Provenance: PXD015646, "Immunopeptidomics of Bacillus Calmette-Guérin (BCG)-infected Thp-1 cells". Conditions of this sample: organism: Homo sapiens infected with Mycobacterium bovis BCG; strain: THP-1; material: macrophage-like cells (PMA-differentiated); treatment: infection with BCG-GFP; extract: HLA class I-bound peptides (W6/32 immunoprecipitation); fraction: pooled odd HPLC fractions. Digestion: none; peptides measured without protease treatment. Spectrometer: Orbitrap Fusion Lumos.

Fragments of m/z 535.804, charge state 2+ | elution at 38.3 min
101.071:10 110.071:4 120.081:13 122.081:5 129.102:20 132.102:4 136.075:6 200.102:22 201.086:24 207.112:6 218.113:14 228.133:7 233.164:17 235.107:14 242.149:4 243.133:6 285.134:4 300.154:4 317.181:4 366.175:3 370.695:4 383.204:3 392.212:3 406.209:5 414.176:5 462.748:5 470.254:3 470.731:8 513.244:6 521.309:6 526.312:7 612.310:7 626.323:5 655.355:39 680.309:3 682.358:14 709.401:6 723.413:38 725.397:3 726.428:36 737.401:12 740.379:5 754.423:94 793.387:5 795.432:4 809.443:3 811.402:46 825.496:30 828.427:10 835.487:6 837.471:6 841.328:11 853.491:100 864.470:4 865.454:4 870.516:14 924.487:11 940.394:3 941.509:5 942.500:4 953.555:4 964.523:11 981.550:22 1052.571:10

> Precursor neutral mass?
Subtract 1.00728 from the m/z and multiply the result by 2: 1069.593 Da.

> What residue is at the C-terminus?
It is alanine (A).

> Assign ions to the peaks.
853.491 → b7
754.423 → b6
811.402 → y7-H2O
655.355 → b5
726.428 → a6
825.496 → a7
201.086 → y2-NH3
200.102 → y2-H2O
981.550 → b8
218.113 → y2
120.081 → imm(F)
737.401 → b6-NH3
964.523 → b8-NH3
924.487 → y8-H2O
101.071 → imm(Q)
228.133 → int VQ
526.312 → b4
513.244 → int FHEV
835.487 → b7-H2O
406.209 → y7-H2O²⁺
414.176 → int FHE
462.748 → y8-H2O²⁺
285.134 → int FH
317.181 → y3
942.500 → y8
953.555 → a8
300.154 → y3-NH3
110.071 → imm(H)
366.175 → int HEV

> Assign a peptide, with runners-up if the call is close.
- KLFHEVVQA [almost certain]

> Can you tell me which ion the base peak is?
mz=853.491; ion=b7; description=the first 7 residues (KLFHEVV), charge 1+

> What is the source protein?
Nucleolar complex protein 2 homolog (NOC2L, Q9Y3T9, Homo sapiens), residues 168 to 176.

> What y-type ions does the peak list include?
y2, y3 and y8.

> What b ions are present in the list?
b4, b5, b6, b7 and b8.